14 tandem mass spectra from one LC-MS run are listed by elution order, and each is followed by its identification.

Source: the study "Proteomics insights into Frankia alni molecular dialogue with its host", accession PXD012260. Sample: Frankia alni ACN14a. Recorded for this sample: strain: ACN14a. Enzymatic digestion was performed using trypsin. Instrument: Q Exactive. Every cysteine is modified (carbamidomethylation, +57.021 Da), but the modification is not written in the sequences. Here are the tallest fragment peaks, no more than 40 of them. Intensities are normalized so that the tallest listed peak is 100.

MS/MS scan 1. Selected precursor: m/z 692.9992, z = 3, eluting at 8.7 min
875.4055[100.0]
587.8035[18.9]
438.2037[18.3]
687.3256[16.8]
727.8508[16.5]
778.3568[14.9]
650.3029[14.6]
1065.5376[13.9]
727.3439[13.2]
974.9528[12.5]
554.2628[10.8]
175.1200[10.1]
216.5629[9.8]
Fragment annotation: 875.4055 y7, 438.2037 y7 2+, 687.3256 prec-NH3 3+, 727.8508 y12 2+ iso1, 778.3568 y6, 650.3029 y16 3+, 1065.5376 b9, 727.3439 y12 2+, 974.9528 y16 2+, 554.2628 y4, 175.1200 y1
Possible peptides:
- KTQEHLAEQHPSHEYSR - probable, 90%
Formula: C88H133N29O30 | Monoisotopic mass: 2075.9773 Da | Protein's organism: Frankia alni | Measured neutral mass: 2075.976 Da

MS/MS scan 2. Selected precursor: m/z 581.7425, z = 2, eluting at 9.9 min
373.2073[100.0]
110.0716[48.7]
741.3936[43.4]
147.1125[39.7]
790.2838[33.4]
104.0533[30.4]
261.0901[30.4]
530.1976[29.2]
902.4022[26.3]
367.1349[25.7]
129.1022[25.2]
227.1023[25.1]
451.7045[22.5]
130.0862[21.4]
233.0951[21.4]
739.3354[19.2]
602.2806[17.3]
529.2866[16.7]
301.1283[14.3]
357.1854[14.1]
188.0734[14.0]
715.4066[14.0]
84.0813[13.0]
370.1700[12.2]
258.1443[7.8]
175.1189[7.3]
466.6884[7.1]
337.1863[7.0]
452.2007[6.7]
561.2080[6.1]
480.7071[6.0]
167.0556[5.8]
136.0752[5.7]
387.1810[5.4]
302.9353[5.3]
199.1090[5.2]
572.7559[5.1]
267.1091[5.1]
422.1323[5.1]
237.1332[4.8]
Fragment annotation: 373.2073 y3, 110.0716 H immonium, 147.1125 y1, 790.2838 b6, 104.0533 M immonium, 261.0901 b2, 530.1976 internal YHND, 902.4022 y7, 367.1349 internal HND, 129.1022 y1-H2O, 227.1023 internal PE, 451.7045 y7 2+, 130.0862 y1-NH3, 233.0951 a2, 739.3354 y6, 602.2806 y5, 301.1283 internal YH, 84.0813 K-NH3 immonium, 370.1700 y6 2+, 258.1443 y2-H2O, 561.2080 b4, 136.0752 Y immonium, 199.1090 internal PE-CO
Possible peptides:
- MEYHNDPEK - secure, 99%
Formula: C49H71N13O18S | Monoisotopic mass: 1161.4761 Da | Protein's organism: Frankia alni | Measured neutral mass: 1161.470 Da

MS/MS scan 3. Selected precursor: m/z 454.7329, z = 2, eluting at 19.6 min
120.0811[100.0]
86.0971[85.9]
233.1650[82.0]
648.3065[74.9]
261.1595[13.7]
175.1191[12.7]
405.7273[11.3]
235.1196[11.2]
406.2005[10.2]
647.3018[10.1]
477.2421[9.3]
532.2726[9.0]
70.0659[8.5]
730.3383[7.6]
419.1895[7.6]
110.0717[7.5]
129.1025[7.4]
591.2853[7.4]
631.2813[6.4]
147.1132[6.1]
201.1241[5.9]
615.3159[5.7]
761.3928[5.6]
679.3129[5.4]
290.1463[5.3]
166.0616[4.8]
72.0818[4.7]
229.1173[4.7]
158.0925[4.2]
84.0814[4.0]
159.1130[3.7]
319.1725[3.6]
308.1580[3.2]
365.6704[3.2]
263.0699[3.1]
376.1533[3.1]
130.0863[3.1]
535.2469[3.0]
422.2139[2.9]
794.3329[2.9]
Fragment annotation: 120.0811 F immonium, 86.0971 L/I immonium, 233.1650 a2, 648.3065 y7, 261.1595 b2, 175.1191 y1, 406.2005 y4, 477.2421 y5, 591.2853 y6, 631.2813 y7-NH3, 761.3928 y8, 158.0925 y1-NH3, 319.1725 y3
Possible peptides:
- FLGNASSGR - secure, 99%
Formula: C38H61N13O13 | Monoisotopic mass: 907.4512 Da | Protein's organism: Frankia alni | Measured neutral mass: 907.451 Da
Looks chimeric with: IDM(ox)IEDR [z=2] - 229.1173 b2, 290.1463 y2, 376.1533 b3, 419.1895 y3, 532.2726 y4, 679.3129 y5, 794.3329 y6

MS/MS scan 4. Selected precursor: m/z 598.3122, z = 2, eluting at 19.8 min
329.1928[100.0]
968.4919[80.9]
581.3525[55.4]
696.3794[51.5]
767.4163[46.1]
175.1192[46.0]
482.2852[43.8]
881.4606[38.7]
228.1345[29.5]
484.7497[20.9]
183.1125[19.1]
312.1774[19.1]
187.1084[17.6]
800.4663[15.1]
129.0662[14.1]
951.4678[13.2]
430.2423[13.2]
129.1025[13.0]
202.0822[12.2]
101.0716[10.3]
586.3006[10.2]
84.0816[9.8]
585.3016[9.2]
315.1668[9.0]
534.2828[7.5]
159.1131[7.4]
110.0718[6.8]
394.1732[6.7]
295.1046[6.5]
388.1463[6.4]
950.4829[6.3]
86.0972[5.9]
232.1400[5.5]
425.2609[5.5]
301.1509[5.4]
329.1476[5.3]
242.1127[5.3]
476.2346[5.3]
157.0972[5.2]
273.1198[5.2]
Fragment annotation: 968.4919 y9, 581.3525 y5, 696.3794 y6, 767.4163 y7, 175.1192 y1, 482.2852 y4, 881.4606 y8, 228.1345 b3, 484.7497 y9 2+, 312.1774 y2, 187.1084 internal VS, 129.0662 b2, 951.4678 y9-NH3, 129.1025 internal VG-CO, 202.0822 internal SN, 101.0716 a2, 315.1668 b4, 534.2828 y10 2+, 159.1131 internal VS-CO, 110.0718 H immonium, 388.1463 internal SNAD, 950.4829 y9-H2O, 86.0972 L/I immonium, 425.2609 y3, 301.1509 internal VSN, 476.2346 y9-NH3 2+, 157.0972 internal VG, 273.1198 internal SNA
Possible peptides:
- GAVSNADVGLHR - secure, 99%
Formula: C49H82N18O17 | Monoisotopic mass: 1194.6105 Da | Protein's organism: Frankia alni | Measured neutral mass: 1194.610 Da

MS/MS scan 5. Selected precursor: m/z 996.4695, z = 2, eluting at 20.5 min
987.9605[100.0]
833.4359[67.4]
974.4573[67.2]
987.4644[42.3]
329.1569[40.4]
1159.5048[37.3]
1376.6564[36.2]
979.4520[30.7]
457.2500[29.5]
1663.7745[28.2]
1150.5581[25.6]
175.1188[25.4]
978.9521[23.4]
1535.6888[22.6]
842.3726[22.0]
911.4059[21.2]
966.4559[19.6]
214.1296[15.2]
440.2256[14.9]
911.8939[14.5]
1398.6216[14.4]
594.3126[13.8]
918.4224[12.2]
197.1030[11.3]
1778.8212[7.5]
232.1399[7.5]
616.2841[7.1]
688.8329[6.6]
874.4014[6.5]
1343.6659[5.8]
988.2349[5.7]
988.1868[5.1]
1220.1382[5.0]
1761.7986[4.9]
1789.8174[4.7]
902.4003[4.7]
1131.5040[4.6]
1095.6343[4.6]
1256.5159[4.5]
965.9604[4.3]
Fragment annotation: 987.9605 prec-NH3 2+, 833.4359 y8, 987.4644 prec-H2O 2+, 329.1569 b3, 1159.5048 b10, 1376.6564 y13, 457.2500 y4, 1663.7745 y15, 1150.5581 y11, 175.1188 y1, 1535.6888 b14, 842.3726 b7, 911.4059 b8-H2O, 214.1296 b2, 440.2256 y4-NH3, 1398.6216 b13, 594.3126 y5, 197.1030 b2-NH3, 1778.8212 y16, 616.2841 b5, 688.8329 y13 2+, 1761.7986 y16-NH3, 1131.5040 a10
Possible peptides:
- GRDWTPESTEPAAHPNAR - probable, 90%
Formula: C84H126N28O29 | Monoisotopic mass: 1990.9246 Da | Protein's organism: Frankia alni | Measured neutral mass: 1990.924 Da

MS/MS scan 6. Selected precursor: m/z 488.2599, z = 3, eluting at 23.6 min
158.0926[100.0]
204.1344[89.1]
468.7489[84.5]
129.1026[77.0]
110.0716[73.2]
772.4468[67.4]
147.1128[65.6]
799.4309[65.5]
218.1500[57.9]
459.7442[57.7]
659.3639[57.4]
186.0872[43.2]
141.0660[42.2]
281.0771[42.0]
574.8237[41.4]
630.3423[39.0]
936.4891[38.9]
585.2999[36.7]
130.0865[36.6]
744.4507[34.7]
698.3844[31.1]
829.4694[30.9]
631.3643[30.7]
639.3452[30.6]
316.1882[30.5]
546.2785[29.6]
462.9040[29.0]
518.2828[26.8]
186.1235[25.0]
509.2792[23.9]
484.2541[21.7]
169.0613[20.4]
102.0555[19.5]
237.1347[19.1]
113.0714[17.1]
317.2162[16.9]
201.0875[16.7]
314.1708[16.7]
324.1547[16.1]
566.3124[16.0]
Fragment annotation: 158.0926 a2, 468.7489 y8 2+, 129.1026 y1-H2O, 110.0716 H immonium, 147.1128 y1, 799.4309 y7, 218.1500 y2, 459.7442 y8-H2O 2+, 186.0872 b2, 574.8237 y10 2+, 630.3423 y11-H2O 2+, 936.4891 y8, 585.2999 y5, 130.0865 y1-NH3, 698.3844 y6, 639.3452 y11 2+, 316.1882 internal TLT, 518.2828 y9 2+, 484.2541 y4, 169.0613 b2-NH3, 102.0555 E immonium, 237.1347 internal VH, 201.0875 internal AE, 314.1708 internal AEL, 566.3124 y10-NH3 2+
Possible peptides:
- NAELVHTLTHEAK - secure, 99%
Formula: C63H103N19O21 | Monoisotopic mass: 1461.7576 Da | Protein's organism: Frankia alni | Measured neutral mass: 1461.758 Da

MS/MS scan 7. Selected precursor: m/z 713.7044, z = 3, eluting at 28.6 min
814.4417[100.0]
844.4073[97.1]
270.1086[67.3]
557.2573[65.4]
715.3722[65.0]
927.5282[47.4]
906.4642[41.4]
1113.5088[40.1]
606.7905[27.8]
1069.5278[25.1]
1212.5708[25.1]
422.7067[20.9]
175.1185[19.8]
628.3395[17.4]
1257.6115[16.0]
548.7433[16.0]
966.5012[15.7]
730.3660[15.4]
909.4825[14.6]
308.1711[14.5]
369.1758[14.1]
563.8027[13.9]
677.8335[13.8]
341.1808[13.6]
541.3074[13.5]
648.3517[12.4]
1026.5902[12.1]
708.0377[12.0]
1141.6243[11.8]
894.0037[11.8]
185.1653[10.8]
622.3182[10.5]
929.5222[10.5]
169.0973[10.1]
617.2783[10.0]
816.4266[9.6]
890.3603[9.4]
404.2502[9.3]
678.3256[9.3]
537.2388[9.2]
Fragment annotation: 814.4417 y8, 844.4073 b8, 270.1086 internal PGD, 557.2573 b11 2+, 715.3722 y7, 927.5282 y9, 1113.5088 b11, 606.7905 b12 2+, 1212.5708 b12, 422.7067 b8 2+, 628.3395 y6, 548.7433 b11-NH3 2+, 730.3660 b7, 308.1711 b3, 369.1758 internal PGDV, 541.3074 y5, 648.3517 y13 2+, 1026.5902 y10, 1141.6243 y11, 617.2783 b6, 404.2502 y4
Possible peptides:
- GIHHGDLNPGDVIVSSHGTVK - secure, 99%
Formula: C92H147N29O30 | Monoisotopic mass: 2138.0869 Da | Protein's organism: Frankia alni | Measured neutral mass: 2138.091 Da

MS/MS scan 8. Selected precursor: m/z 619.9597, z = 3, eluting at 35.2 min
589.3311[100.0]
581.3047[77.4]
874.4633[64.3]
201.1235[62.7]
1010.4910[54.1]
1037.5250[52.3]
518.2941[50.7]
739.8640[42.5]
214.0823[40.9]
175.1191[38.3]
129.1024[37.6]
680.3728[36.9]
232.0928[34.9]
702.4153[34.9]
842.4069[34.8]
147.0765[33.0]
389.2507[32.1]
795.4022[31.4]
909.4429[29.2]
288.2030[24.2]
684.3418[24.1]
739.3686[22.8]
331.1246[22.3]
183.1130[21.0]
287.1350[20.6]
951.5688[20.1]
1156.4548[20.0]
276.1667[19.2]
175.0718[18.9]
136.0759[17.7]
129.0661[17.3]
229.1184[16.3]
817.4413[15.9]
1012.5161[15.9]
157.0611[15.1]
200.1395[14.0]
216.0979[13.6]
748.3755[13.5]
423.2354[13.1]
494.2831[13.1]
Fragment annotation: 589.3311 y5, 874.4633 y8, 201.1235 internal DI-CO, 1037.5250 y9, 518.2941 y4, 739.8640 y13-NH3 2+, 214.0823 b3-H2O, 175.1191 y1, 232.0928 b3, 702.4153 y6, 842.4069 y15 2+, 147.0765 a2, 389.2507 y3, 684.3418 y12 2+, 739.3686 y13-H2O 2+, 331.1246 internal QSD, 1156.4548 b11, 276.1667 y2, 175.0718 b2, 136.0759 Y immonium, 229.1184 internal DI, 817.4413 y7, 157.0611 b2-H2O, 216.0979 internal QS, 748.3755 y13 2+
Possible peptides:
- SSGMQSDKYGDIAEITR - secure, 99%
Formula: C76H124N22O30S | Monoisotopic mass: 1856.8574 Da | Protein's organism: Frankia alni | Measured neutral mass: 1856.857 Da

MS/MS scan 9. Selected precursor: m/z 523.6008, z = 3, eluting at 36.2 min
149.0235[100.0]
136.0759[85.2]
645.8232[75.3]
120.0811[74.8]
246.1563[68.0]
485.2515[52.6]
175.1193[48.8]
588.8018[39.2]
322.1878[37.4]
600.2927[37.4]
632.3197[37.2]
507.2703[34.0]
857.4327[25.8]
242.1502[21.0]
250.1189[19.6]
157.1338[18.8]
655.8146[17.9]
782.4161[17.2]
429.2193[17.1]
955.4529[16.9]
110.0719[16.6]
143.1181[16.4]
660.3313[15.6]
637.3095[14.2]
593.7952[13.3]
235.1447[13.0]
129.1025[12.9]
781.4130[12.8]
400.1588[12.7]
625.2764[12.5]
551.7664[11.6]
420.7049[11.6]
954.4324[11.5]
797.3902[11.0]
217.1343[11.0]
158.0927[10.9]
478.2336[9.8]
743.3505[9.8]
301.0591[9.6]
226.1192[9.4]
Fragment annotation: 120.0811 F immonium, 246.1563 y2, 175.1193 y1, 600.2927 y11 2+, 242.1502 b3, 655.8146 y12-NH3 2+, 955.4529 y9, 110.0719 H immonium, 660.3313 y6, 551.7664 y10 2+, 797.3902 y7, 158.0927 y1-NH3, 478.2336 y9 2+
Possible peptides:
- AGIQPFGTHADLDAR - secure, 99%
Formula: C68H105N21O22 | Monoisotopic mass: 1567.7743 Da | Protein's organism: Frankia alni | Measured neutral mass: 1567.781 Da

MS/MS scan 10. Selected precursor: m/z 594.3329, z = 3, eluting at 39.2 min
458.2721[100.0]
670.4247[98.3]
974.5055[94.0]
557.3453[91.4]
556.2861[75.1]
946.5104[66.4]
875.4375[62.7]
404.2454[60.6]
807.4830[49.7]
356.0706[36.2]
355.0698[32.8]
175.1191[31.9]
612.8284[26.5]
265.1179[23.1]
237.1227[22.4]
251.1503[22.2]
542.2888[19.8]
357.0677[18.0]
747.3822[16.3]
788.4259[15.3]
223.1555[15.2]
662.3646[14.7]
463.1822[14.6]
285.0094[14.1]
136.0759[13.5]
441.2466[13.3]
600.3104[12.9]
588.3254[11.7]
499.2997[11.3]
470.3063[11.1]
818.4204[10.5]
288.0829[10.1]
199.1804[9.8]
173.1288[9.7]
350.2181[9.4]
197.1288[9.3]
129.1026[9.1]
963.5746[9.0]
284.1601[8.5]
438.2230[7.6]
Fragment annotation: 458.2721 y4, 670.4247 y6, 974.5055 b10, 557.3453 y5, 556.2861 b11 2+, 946.5104 a10, 875.4375 b9, 404.2454 y7 2+, 807.4830 y7, 175.1191 y1, 612.8284 b12 2+, 251.1503 internal HL, 747.3822 b7, 223.1555 internal HL-CO, 662.3646 b13 2+, 441.2466 y4-NH3, 600.3104 b6, 588.3254 prec-H2O 3+, 818.4204 b8, 350.2181 internal VHL, 197.1288 internal VP, 963.5746 y9, 284.1601 internal PVS, 438.2230 b9 2+
Possible peptides:
- LRDSGAFAGVHLVPVSR - secure, 99%
Formula: C79H129N25O22 | Monoisotopic mass: 1779.9744 Da | Protein's organism: Frankia alni | Measured neutral mass: 1779.977 Da

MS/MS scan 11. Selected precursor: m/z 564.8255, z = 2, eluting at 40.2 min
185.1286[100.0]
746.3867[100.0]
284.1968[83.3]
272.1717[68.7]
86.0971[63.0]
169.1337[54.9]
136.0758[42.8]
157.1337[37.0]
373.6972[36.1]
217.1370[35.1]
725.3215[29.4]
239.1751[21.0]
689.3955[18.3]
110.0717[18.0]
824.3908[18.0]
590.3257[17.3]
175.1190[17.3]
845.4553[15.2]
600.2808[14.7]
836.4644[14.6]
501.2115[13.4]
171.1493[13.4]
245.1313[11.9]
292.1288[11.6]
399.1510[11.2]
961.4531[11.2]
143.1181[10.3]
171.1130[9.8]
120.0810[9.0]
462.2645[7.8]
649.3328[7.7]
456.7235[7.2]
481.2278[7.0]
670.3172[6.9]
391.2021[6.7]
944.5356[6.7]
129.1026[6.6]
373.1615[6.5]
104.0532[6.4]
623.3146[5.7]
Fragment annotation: 185.1286 b2, 746.3867 y7, 284.1968 b3, 86.0971 L/I immonium, 157.1337 a2, 373.6972 y7 2+, 845.4553 y8, 600.2808 internal PGSMQV, 501.2115 internal PGSMQ, 649.3328 y6, 129.1026 y1-H2O, 104.0532 M immonium
Possible peptides:
- ALVVPGSMQVK - probable, 90%
Formula: C50H89N13O14S | Monoisotopic mass: 1127.6373 Da | Protein's organism: Frankia alni | Measured neutral mass: 1127.636 Da

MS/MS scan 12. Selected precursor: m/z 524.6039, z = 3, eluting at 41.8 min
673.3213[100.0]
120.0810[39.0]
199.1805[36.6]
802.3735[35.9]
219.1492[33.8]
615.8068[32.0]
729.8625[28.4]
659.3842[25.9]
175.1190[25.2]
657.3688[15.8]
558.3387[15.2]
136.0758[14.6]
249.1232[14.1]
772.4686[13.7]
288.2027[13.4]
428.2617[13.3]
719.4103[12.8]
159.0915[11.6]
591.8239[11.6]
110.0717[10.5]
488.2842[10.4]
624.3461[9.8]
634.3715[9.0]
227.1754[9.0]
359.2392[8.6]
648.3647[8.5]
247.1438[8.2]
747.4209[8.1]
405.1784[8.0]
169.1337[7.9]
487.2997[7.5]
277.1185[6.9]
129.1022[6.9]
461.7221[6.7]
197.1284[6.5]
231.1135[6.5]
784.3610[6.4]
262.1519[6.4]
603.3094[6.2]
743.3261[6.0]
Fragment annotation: 673.3213 y12 2+, 199.1805 a2, 615.8068 y11 2+, 729.8625 y13 2+, 175.1190 y1, 288.2027 y2, 488.2842 y4, 227.1754 b2, 359.2392 y3, 603.3094 y5
Possible peptides:
- LLDALRDGDDEALR - secure, 99%
Formula: C65H110N20O25 | Monoisotopic mass: 1570.7951 Da | Protein's organism: Frankia alni | Measured neutral mass: 1570.790 Da
Looks chimeric with: EFLTAQIAR [z=2] - 277.1185 b2, 487.2997 y4, 558.3387 y5, 659.3842 y6, 772.4686 y7

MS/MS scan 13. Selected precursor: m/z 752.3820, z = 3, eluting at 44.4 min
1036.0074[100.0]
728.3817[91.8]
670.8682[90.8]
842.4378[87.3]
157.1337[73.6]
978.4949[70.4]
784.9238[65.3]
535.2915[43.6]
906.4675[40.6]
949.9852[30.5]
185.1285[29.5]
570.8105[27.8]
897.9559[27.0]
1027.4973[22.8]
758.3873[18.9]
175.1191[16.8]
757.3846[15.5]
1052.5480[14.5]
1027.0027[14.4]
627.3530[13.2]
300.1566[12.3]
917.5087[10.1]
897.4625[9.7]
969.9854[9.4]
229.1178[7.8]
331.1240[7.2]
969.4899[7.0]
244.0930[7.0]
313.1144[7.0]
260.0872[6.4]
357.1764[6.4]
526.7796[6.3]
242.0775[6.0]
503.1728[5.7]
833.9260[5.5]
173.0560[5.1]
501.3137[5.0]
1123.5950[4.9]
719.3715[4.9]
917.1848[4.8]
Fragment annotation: 1036.0074 y20 2+, 728.3817 y14 2+, 670.8682 y13 2+, 842.4378 y16 2+, 157.1337 a2, 978.4949 y19 2+, 784.9238 y15 2+, 535.2915 y10 2+, 906.4675 y17 2+, 949.9852 y18 2+, 185.1285 b2, 570.8105 y11 2+, 897.9559 y17-NH3 2+, 1027.4973 y20-NH3 2+, 175.1191 y1, 1052.5480 y10-NH3, 1027.0027 y20-H2O 2+, 627.3530 y12 2+, 300.1566 b3, 897.4625 y17-H2O 2+, 969.9854 y19-H2O 2+ iso1, 229.1178 internal LD, 331.1240 internal SQD, 969.4899 y19-H2O 2+, 244.0930 internal QD, 313.1144 internal SQD-H2O, 260.0872 internal DGS, 357.1764 b4, 526.7796 y10-NH3 2+, 242.0775 internal DGS-H2O, 833.9260 y16-NH3 2+, 173.0560 internal DG, 501.3137 y5, 1123.5950 y11-NH3, 719.3715 y14-H2O 2+
Possible peptides:
- ALDGSQDIDSLAPGERELAAAR - secure, 99%
Formula: C93H155N29O36 | Monoisotopic mass: 2254.1190 Da | Protein's organism: Frankia alni | Measured neutral mass: 2254.124 Da

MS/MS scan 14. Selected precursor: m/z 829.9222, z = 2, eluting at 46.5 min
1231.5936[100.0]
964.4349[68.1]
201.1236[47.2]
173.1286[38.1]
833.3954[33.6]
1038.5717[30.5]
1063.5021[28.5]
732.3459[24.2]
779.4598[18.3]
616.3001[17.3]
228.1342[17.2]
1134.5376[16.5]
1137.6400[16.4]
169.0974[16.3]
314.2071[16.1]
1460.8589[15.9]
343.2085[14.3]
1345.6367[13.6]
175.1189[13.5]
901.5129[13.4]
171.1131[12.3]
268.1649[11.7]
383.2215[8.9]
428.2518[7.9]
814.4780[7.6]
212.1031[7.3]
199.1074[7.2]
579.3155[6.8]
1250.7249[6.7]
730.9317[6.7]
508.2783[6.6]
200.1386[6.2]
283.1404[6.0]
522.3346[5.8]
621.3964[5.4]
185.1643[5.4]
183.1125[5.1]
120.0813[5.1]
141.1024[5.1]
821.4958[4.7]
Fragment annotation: 1231.5936 y12, 964.4349 y9, 201.1236 b2, 173.1286 a2, 833.3954 y8, 1063.5021 y10, 732.3459 y7, 616.3001 y12 2+, 228.1342 internal LN, 1134.5376 y11, 169.0974 internal PA, 314.2071 b3, 343.2085 y3, 1345.6367 y13, 175.1189 y1, 171.1131 internal AV, 268.1649 internal PAV, 428.2518 b4, 212.1031 internal NP, 579.3155 b6-NH3, 508.2783 b5-NH3, 200.1386 internal LN-CO, 283.1404 internal NPA, 183.1125 b2-H2O, 141.1024 internal PA-CO
Possible peptides:
- SLLNPAVMTGCTAPAR - secure, 99%
Formula: C69H119N21O22S2 | Monoisotopic mass: 1657.8280 Da | Protein's organism: Frankia alni | Measured neutral mass: 1657.830 Da